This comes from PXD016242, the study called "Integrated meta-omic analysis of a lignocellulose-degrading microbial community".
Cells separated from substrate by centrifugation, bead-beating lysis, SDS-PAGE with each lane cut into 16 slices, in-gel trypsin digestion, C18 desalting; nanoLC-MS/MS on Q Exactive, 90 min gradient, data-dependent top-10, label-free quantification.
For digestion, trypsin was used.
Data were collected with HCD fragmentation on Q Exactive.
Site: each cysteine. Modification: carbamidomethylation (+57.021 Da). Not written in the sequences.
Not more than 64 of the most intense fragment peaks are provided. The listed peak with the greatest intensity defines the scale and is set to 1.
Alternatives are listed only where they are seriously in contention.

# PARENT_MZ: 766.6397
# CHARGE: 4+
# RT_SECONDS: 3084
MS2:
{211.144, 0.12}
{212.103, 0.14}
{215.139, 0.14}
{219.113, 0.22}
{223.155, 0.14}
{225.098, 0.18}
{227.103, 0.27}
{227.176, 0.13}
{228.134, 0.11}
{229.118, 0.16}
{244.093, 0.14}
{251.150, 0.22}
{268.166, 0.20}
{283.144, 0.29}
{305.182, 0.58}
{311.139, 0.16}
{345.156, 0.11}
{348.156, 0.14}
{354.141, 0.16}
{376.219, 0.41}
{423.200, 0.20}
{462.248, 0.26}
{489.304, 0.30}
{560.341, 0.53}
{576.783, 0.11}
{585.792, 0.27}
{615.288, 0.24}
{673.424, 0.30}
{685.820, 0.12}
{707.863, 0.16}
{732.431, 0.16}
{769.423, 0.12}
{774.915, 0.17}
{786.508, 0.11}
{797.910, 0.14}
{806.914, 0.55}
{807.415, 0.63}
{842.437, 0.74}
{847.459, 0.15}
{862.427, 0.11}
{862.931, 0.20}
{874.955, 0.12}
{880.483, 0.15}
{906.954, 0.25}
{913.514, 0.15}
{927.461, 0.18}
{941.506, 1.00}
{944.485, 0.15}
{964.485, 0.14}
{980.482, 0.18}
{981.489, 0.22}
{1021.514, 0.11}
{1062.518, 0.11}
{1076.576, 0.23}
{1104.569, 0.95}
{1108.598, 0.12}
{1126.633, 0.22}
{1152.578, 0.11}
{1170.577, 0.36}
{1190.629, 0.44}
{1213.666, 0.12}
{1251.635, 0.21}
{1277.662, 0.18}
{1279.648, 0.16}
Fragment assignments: {"215.139": "internal TL", "219.113": "internal FA", "225.098": "internal HS", "227.103": "internal EP", "227.176": "internal LL", "229.118": "internal VE", "268.166": "b_3-H2O", "283.144": "internal YF-CO", "305.182": "y_3", "311.139": "internal YF", "348.156": "internal FAE", "376.219": "y_4", "423.200": "internal PTHS", "462.248": "b_9-H2O++", "489.304": "y_5", "560.341": "y_6", "673.424": "y_7", "707.863": "y_13++", "774.915": "y_15-CH4SO++", "786.508": "y_8", "797.910": "y_15-H2O++", "806.914": "y_15++", "807.415": "y_15++ isotope", "842.437": "b_8", "862.427": "y_16-H2O++", "862.931": "y_16-H2O++ isotope", "874.955": "y_17-CH4SO++", "906.954": "y_17++", "913.514": "a_9", "941.506": "b_9", "964.485": "y_26+++", "980.482": "y_18++", "1076.576": "a_10", "1104.569": "b_10", "1126.633": "y_11-CH4SO", "1190.629": "y_11", "1213.666": "y_12-CH4SO", "1251.635": "b_11", "1277.662": "y_12"}
Proposed peptide: ATLGDRVEVYFAEPTHSPCM(ox)LLALATGK
Certainty: secure, 99%
Alternatives: none found
Elemental formula: C135H215N35O42S2; Calculated mass: 3062.5205 Da; Precursor error: +3.0 ppm; Share of listed intensity explained: 74%; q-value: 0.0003; Protein: Probable D-serine dehydratase (dsdA, B5Y6G7); Position in protein: 280-307; Species: Coprothermobacter proteolyticus; Precursor neutral mass: 3062.530 Da; Stretches of unproven order: A1-T2, L3-E8, A12-E13, P14-T15, P18-M20, T26-K28